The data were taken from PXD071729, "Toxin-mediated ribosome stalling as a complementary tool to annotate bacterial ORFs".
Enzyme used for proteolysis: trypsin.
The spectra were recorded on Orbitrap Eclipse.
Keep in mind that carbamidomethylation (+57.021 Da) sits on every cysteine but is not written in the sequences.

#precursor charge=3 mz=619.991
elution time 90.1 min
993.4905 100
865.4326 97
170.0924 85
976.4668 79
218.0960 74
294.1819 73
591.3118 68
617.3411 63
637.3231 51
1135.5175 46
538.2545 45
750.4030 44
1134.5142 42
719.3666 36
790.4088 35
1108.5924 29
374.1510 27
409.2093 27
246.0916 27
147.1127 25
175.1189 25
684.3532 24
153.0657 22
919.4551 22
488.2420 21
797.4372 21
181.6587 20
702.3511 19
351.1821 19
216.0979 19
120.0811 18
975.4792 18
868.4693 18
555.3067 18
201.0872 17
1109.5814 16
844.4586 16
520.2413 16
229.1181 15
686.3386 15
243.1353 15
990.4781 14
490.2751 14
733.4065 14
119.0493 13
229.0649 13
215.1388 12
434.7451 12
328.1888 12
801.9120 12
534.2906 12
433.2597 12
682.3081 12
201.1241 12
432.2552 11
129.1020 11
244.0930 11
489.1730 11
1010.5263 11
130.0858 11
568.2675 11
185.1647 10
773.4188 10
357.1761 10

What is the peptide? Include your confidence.
LEQLAELAAEAQGSAASAK
Est. probability: 99%
Other contenders: none found

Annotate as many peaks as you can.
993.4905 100 [?]
865.4326 97 [?]
170.0924 85 [?]
976.4668 79 [?]
218.0960 74 [?]
294.1819 73 [?]
591.3118 68 [y7]
617.3411 63 [?]
637.3231 51 [?]
1135.5175 46 [?]
538.2545 45 [?]
750.4030 44 [?]
1134.5142 42 [?]
719.3666 36 [y8]
790.4088 35 [y9]
1108.5924 29 [?]
374.1510 27 [?]
409.2093 27 [?]
246.0916 27 [?]
147.1127 25 [y1]
175.1189 25 [?]
684.3532 24 [b6]
153.0657 22 [?]
919.4551 22 [y10]
488.2420 21 [?]
797.4372 21 [b7]
181.6587 20 [?]
702.3511 19 [y8-NH3]
351.1821 19 [y8-H2O++]
216.0979 19 [int GSA]
120.0811 18 [?]
975.4792 18 [?]
868.4693 18 [b8]
555.3067 18 [b5]
201.0872 17 [?]
1109.5814 16 [?]
844.4586 16 [?]
520.2413 16 [?]
229.1181 15 [?]
686.3386 15 [?]
243.1353 15 [b2]
990.4781 14 [y11]
490.2751 14 [?]
733.4065 14 [?]
119.0493 13 [?]
229.0649 13 [?]
215.1388 12 [a2]
434.7451 12 [?]
328.1888 12 [?]
801.9120 12 [?]
534.2906 12 [y6]
433.2597 12 [?]
682.3081 12 [?]
201.1241 12 [y2-NH3]
432.2552 11 [?]
129.1020 11 [y1-H2O]
244.0930 11 [?]
489.1730 11 [?]
1010.5263 11 [?]
130.0858 11 [y1-NH3]
568.2675 11 [?]
185.1647 10 [?]
773.4188 10 [?]
357.1761 10 [?]
Another precursor seems to contribute: NMQDLVEDFK (2+, m/z 619.79): 246.0916 = b2; 294.1819 = y2; 374.1510 = b3; 409.2093 = y3; 489.1730 = b4; 750.4030 = y6; 865.4326 = y7; 993.4905 = y8